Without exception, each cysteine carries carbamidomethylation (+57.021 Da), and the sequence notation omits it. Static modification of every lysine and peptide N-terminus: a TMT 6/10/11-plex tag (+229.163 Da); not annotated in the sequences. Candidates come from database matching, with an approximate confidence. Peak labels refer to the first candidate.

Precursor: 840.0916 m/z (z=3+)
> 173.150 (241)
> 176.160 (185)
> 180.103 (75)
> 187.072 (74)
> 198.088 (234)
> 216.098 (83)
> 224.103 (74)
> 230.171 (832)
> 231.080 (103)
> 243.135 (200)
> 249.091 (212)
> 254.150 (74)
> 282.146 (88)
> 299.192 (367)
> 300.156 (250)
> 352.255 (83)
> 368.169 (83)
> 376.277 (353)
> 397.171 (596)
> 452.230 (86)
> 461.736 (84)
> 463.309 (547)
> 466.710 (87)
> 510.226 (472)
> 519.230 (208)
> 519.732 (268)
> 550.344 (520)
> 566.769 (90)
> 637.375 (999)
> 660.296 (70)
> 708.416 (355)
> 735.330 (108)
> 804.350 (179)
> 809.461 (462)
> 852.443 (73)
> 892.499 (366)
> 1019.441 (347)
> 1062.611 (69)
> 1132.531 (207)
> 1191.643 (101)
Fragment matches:
187.072,int(EG)
198.088,int(SQ-H2O)
216.098,int(SQ)
230.171,cleaved tag
231.080,int(M(ox)T-H2O)
243.135,int(LE)
249.091,int(M(ox)T)
282.146,int(PPS)
300.156,int(LEG)
376.277,y1
397.171,b1
463.309,y2
550.344,y3
637.375,y4
660.296,b4-H2O
708.416,y5
735.330,b5
804.350,b6-H2O
809.461,y6
852.443,b7-H3PO4
892.499,y7-CH4SO
1019.441,b8-H2O
1062.611,y9-CH4SO
1132.531,b9-H2O
1191.643,y10-CH4SO
Possible identities:
1. S(ph)PPSGSQSLLEGIM(ox)TASSSK [0.90]
Mods: phosphorylation on S1 and oxidation on M14; Calculated monoisotopic mass: 2517.2439 Da; Backbone bonds with an ion: 8 of 19; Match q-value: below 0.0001; Residues whose order the peaks leave open: P2-G5, S6-M14

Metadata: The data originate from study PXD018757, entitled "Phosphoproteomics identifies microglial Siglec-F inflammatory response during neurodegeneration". Material from Mus musculus was analysed. The sample: method: TMT labelled, phosphopeptide enrichment, LC-MS/MS. The digestion used trypsin. Fragmentation mode: HCD.